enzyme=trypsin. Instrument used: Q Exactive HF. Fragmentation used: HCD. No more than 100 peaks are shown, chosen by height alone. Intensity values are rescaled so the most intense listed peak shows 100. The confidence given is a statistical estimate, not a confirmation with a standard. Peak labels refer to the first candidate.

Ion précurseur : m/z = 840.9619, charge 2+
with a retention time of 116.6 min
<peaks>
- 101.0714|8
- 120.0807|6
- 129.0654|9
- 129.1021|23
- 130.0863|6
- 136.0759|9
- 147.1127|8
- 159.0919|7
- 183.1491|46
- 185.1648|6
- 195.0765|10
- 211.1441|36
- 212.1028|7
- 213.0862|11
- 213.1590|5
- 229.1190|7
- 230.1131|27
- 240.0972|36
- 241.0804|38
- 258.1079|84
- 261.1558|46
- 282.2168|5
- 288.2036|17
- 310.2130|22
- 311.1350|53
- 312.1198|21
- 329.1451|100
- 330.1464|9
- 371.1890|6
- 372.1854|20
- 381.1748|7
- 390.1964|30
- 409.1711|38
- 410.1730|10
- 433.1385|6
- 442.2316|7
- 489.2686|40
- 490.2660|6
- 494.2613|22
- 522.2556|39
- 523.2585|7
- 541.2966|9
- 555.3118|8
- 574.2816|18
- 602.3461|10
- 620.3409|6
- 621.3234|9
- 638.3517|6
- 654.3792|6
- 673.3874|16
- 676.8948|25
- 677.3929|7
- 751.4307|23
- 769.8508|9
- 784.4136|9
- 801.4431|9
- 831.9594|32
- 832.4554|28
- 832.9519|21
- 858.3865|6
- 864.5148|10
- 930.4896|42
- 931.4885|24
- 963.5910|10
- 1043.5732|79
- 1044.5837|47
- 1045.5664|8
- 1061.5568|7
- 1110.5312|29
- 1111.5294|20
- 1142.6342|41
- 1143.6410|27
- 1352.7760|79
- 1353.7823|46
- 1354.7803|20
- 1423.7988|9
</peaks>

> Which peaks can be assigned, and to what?
m/z 147.1127: y1+
m/z 261.1558: y2+
m/z 390.1964: y3+
m/z 489.2686: y4+
m/z 602.3461: y5+
m/z 673.3874: y6+
m/z 801.4431: y7+
m/z 930.4896: y8+
m/z 1043.5732: y9+
m/z 1142.6342: y10+
m/z 1352.7760: y12+
m/z 676.8948: y12++
m/z 1423.7988: y13+
m/z 258.1079: b2+
m/z 329.1451: b3+
m/z 638.3517: b6+
m/z 751.4307: b7+
m/z 129.1021: y1-H2O+
m/z 130.0863: y1-NH3+
m/z 372.1854: y3-H2O+
m/z 784.4136: y7-NH3+
m/z 240.0972: b2-H2O+
m/z 241.0804: b2-NH3+
m/z 311.1350: b3-H2O+
m/z 312.1198: b3-NH3+
m/z 409.1711: b4-NH3+
m/z 522.2556: b5-NH3+
m/z 620.3409: b6-H2O+
m/z 621.3234: b6-NH3+
m/z 1061.5568: b10-H2O+
m/z 101.0714: a1+
m/z 230.1131: a2+
m/z 831.9594: prec-H2O++
m/z 183.1491: int PL-CO
m/z 185.1648: int LV-CO
m/z 211.1441: int PL
m/z 213.1590: int LV
m/z 229.1190: int VE
m/z 310.2130: int PLV
m/z 371.1890: int LEQ
m/z 442.2316: int LEQA
m/z 330.1464: b3+ iso1
m/z 410.1730: b4-NH3+ iso1
m/z 523.2585: b5-NH3+ iso1
m/z 677.3929: y12++ iso1
m/z 832.4554: prec-H2O++ iso1
m/z 832.9519: prec-H2O++ iso2
m/z 931.4885: y8+ iso1
m/z 1044.5837: y9+ iso1
m/z 1143.6410: y10+ iso1
m/z 1353.7823: y12+ iso1
m/z 1354.7803: y12+ iso2

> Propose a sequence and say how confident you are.
QEAPLVLEQALVENK, 0.99

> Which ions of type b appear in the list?
b2, b3, b6 and b7.

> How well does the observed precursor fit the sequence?
The expected m/z is 840.9620, making the error -0.1 ppm.